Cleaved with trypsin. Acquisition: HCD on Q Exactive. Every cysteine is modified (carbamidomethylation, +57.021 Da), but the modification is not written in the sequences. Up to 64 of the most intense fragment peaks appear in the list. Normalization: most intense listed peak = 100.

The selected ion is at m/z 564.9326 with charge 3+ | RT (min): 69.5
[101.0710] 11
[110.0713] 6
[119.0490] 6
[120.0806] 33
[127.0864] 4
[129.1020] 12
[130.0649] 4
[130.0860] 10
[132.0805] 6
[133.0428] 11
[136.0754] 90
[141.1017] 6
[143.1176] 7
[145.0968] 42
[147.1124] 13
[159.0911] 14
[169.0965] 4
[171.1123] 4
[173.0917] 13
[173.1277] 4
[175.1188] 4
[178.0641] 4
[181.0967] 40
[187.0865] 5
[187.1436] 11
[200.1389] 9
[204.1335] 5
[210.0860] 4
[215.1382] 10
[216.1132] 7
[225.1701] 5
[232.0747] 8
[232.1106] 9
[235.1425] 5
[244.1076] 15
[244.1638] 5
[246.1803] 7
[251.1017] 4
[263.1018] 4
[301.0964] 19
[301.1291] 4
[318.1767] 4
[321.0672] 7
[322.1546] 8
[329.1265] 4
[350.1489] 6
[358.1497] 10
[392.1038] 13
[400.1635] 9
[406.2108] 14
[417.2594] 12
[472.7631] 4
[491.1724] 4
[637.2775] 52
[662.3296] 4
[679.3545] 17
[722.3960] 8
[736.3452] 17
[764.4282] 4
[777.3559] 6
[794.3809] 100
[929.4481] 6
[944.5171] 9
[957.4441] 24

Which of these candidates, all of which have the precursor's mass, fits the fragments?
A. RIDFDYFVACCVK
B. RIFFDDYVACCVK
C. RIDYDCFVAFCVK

Chosen: B (RIFFDDYVACCVK).

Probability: 0.99
Ion assignments: [(120.0806, "F immonium"), (127.0864, "b2-NH3++"), (129.1020, "y1-H2O+"), (130.0860, "y1-NH3+"), (133.0428, "C(cam) immonium"), (136.0754, "Y immonium"), (143.1176, "int(VA-CO)"), (147.1124, "y1+"), (171.1123, "int(VA)"), (232.0747, "int(AC)"), (246.1803, "y2+"), (263.1018, "int(FD)"), (321.0672, "int(CC)"), (392.1038, "int(ACC)"), (406.2108, "y3+"), (417.2594, "b3+"), (491.1724, "int(VACC)"), (637.2775, "y5+"), (662.3296, "b5-NH3+"), (679.3545, "b5+"), (736.3452, "y6+"), (777.3559, "b6-NH3+"), (794.3809, "b6+"), (929.4481, "a7+"), (957.4441, "b7+")]